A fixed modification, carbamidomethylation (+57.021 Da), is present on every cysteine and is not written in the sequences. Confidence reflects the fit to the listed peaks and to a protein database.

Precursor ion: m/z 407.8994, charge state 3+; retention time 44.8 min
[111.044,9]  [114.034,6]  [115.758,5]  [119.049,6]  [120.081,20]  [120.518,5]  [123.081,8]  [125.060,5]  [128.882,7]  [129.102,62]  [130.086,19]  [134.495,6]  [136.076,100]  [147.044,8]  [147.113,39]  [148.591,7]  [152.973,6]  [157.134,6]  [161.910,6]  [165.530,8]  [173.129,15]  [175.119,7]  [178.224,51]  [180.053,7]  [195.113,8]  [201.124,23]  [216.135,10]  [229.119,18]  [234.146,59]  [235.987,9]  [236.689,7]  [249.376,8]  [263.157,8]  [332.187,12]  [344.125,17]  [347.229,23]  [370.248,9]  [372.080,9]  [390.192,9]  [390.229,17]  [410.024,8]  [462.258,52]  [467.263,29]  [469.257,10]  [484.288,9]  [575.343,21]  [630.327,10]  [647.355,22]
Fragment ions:
- 147.113: y1
- 234.146: y2
- 347.229: y3
- 462.258: y4
- 575.343: y5
- 370.248: b3
- 484.288: b4
- 647.355: b5
- 129.102: y1-18
- 130.086: y1-17
- 216.135: y2-18
- 467.263: b4-17
- 630.327: b5-17
- 173.129: internal LS-28
- 201.124: internal LS
- 229.119: internal ID
- 136.076: imm. Y
Assignment: KLQNYIDLSK
Est. probability: 99%
Close rivals: -
Modified residues: none; Molecular formula: C55H92N14O17; Theoretical neutral mass: 1220.6765 Da; Measured neutral mass: 1220.676 Da; Order taken from the database: K1-Q3

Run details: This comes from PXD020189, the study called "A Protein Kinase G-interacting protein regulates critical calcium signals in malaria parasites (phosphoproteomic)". The sample originates from Plasmodium berghei ANKA. Experimental condition: strain: ANKA. Protein digestion was performed with trypsin. Measurements were performed with Orbitrap Fusion Lumos as the instrument.